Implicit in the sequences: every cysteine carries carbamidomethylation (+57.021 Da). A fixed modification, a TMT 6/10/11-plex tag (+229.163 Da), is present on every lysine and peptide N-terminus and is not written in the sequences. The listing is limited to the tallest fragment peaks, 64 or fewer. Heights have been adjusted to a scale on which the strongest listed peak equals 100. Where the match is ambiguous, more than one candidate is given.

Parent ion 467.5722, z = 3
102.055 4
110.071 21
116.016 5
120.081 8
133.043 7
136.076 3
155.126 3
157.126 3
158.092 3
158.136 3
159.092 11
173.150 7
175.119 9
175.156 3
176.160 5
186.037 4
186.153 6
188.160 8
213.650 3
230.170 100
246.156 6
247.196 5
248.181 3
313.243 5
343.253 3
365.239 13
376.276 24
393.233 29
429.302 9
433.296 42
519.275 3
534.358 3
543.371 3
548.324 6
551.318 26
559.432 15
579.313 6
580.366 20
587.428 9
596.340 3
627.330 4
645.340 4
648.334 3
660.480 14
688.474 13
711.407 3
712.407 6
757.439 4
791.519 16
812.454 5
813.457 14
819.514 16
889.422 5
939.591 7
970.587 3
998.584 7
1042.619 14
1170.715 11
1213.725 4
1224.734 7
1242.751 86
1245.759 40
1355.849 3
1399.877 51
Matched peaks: 133.043 -> Imm-C(cam), 136.076 -> Imm-Y, 159.092 -> Imm-W, 230.170 -> cleaved tag, 365.239 -> a1, 376.276 -> y1, 393.233 -> b1, 433.296 -> y2, 548.324 -> y3, 551.318 -> a2, 579.313 -> b2, 645.340 -> y4-NH3
Likeliest peptide: YWCNDGK
Conf.: very high, 98%
PTMs: only the fixed ones
Formula: C57[13C]8H95N13[15N]2O17S
Calculated mass: 1399.6960 Da
From protein: Lysozyme C (LYZ, P61626)
Observed mass: 1399.695 Da

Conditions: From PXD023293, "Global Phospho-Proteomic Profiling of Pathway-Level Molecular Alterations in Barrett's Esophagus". The sample material stems from Homo sapiens. Conditions of this sample: material: esophageal biopsy; multiplexed: Barrett's esophagus, paired adjacent normal and non-Barrett's control biopsies. Proteolytic enzyme: trypsin. Instrument | Q Exactive HF-X. Peaks come from MaxQuant's processed lists, in which most multiply charged fragments are given as 1+.